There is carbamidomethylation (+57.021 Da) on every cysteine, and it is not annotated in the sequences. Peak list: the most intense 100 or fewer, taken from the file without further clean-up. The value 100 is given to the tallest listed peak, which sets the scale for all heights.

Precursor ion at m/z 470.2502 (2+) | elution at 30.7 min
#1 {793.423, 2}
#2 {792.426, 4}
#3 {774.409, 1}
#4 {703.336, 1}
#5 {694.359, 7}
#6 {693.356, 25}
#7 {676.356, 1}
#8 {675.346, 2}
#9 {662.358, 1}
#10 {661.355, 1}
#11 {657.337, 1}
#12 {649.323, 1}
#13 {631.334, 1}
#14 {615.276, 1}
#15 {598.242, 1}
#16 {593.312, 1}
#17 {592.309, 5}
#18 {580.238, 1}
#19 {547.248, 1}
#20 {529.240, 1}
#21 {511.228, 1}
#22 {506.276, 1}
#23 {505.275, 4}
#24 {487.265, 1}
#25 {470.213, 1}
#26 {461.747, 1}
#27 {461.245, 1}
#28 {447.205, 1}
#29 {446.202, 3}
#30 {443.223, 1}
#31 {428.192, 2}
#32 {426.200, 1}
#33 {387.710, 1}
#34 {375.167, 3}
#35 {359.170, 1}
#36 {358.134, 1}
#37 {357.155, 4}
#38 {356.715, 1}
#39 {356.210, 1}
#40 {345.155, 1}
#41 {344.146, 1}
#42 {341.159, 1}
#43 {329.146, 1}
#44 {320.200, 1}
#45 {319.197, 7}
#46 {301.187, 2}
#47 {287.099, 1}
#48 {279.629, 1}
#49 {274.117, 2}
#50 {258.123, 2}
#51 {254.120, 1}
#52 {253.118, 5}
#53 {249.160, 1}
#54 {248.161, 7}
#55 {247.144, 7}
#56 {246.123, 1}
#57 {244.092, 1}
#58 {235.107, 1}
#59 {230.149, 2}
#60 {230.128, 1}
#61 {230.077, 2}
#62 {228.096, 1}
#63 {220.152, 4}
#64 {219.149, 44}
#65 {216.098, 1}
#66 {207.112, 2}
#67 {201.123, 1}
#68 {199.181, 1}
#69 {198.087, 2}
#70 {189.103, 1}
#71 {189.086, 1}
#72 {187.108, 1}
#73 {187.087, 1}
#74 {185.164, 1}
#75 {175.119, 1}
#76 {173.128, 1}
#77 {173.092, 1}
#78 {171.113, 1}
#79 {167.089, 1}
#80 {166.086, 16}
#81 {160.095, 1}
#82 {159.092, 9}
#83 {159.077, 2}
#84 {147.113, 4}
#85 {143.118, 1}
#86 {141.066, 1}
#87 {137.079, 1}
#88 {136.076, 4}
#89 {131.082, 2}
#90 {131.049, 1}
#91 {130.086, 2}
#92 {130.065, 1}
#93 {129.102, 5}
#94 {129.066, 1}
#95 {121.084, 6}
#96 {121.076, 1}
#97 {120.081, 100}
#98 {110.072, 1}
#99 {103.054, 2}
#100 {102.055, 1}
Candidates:
- FVTSWATK [99%]
Precursor mass error: -0.3 ppm
Intensity explained: 79%
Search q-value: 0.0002
Precursor neutral mass: 938.486 Da
Stretches of unproven order: none
Assignments: 120.081: imm(F), 219.149: a2, 693.356: y6, 159.092: imm(W), 694.359: y6 M+1, 248.161: y2, 319.197: y3, 247.144: b2, 121.084: imm(F) M+1, 129.102: y1-H2O, 592.309: y5, 357.155: internal-TSW-H2O, 505.275: y4, 792.426: y7, 147.113: y1, 220.152: a2 M+1, 375.167: internal-TSW, 446.202: internal-TSWA, 675.346: y6-H2O, 230.149: y2-H2O, 301.187: y3-H2O, 130.086: y1-NH3, 793.423: y7 M+1, 274.117: internal-SW, 258.123: internal-WA, 359.170: internal-WAT, 345.155: internal-SWA, 461.245: parent-H2O++, 506.276: y4 M+1, 387.710: y7-H2O++, 593.312: y5 M+1, 201.123: internal-VT, 173.092: internal-AT, 774.409: y7-H2O, 341.159: internal-WAT-H2O, 189.086: internal-TS, 230.128: internal-WA-CO, 160.095: imm(W) M+1, 320.200: y3 M+1, 461.747: parent-H2O++ M+1, 246.123: internal-SW-CO, 447.205: internal-TSWA M+1, 173.128: internal-VT-CO, 487.265: y4-H2O

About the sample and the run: The digesting enzyme was trypsin. The instrument was Q Exactive HF, and the fragmentation method was HCD.